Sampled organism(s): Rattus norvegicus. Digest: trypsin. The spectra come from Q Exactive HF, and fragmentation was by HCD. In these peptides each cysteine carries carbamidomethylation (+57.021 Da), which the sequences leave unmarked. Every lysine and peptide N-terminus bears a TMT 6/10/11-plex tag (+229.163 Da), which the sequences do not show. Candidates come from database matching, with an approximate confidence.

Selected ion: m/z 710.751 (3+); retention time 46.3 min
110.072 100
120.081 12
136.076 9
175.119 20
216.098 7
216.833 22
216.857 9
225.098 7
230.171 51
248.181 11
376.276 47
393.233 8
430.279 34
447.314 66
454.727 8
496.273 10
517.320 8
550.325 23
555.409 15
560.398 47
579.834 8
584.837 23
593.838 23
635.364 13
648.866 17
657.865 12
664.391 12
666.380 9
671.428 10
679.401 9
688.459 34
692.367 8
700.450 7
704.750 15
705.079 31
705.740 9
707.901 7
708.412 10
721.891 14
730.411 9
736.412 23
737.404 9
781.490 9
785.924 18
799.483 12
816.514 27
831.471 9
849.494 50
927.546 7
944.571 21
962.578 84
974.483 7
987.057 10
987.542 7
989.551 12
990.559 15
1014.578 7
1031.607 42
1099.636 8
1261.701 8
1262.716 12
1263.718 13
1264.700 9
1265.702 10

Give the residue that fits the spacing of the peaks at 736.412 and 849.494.
It works out to 113.082, which fits leucine or isoleucine (L/I) (residue mass 113.084).

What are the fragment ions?
110.072,immonium H
136.076,immonium Y
216.098,int(SQ)
225.098,int(HS)
230.171,intact tag
376.276,y1
393.233,b1
447.314,y2
550.325,b7++
560.398,y3
584.837,y8++
593.838,b8++
635.364,b3
648.866,b9-H2O++
657.865,b9++
671.428,y4-NH3
688.459,y4
704.750,parent-H2O+++
705.079,parent-NH3+++
708.412,a4
721.891,b10++
736.412,b4
785.924,b11++
799.483,y5-NH3
816.514,y5
849.494,b5
927.546,y6-NH3
944.571,y6
962.578,b6
1014.578,y7-NH3
1031.607,y7
1099.636,b7

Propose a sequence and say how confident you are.
YLETLLHSQQQLAK
Probability correct: 99%
Not ruled out: none
Probably mixed in: STVFPLDGVVR (2+), giving y1 175.119, y4 430.279, b3 517.320, b4 664.391, b7 989.551